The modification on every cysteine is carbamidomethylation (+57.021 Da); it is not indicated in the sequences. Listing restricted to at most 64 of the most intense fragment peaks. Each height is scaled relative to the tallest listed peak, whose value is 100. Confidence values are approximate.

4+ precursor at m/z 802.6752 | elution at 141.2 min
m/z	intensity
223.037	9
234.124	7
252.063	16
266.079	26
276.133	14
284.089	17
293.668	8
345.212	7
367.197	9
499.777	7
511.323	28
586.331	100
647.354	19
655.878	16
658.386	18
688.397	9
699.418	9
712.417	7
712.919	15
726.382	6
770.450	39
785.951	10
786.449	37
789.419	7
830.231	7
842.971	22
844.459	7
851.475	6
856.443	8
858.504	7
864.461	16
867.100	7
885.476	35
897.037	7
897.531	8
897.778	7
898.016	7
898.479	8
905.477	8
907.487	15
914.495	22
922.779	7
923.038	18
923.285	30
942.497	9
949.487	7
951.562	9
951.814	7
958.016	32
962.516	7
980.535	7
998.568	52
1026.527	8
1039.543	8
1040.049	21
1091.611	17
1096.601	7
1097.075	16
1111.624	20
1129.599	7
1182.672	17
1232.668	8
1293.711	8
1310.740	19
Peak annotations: 586.331 -> y5, 293.668 -> y5²⁺, 699.418 -> y6 +I, 770.450 -> y7 +A, 885.476 -> y8 +D, 998.568 -> y9 +L, 499.777 -> y9²⁺, 1182.672 -> y11 +AI, 1310.740 -> y12 +Q, 655.878 -> y12²⁺, 712.417 -> y13²⁺ +I, 785.951 -> y14²⁺ +F, 842.971 -> y15²⁺ +N, 907.487 -> y16²⁺ +E, 958.016 -> y17²⁺ +T, 1039.543 -> y18²⁺ +Y, 511.323 -> b5, 658.386 -> b6 +F, 786.449 -> b7 +Q, 1129.599 -> b10 +QTN, 1293.711 -> y12-NH3, 647.354 -> y12-NH3²⁺, 898.479 -> y16-H2O²⁺, 276.133 -> FQ internal, 712.919 -> y13²⁺ M+1, 1040.049 -> y18²⁺ M+1
Best hit: KPVSVFQQTNYTENFIQAILDAIPAKDR via the M+1 peak
Match confidence: 85%
Modified residues: none; Elemental formula: C145H228N38O44; Theoretical neutral mass: 3205.6772 Da; Explained intensity: 59%; Organism: Nematostella vectensis

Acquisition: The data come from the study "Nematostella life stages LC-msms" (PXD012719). Derived from Nematostella vectensis. Peptides were produced with trypsin as the protease. Mass spectrometer: Q Exactive. Fragmentation method: HCD.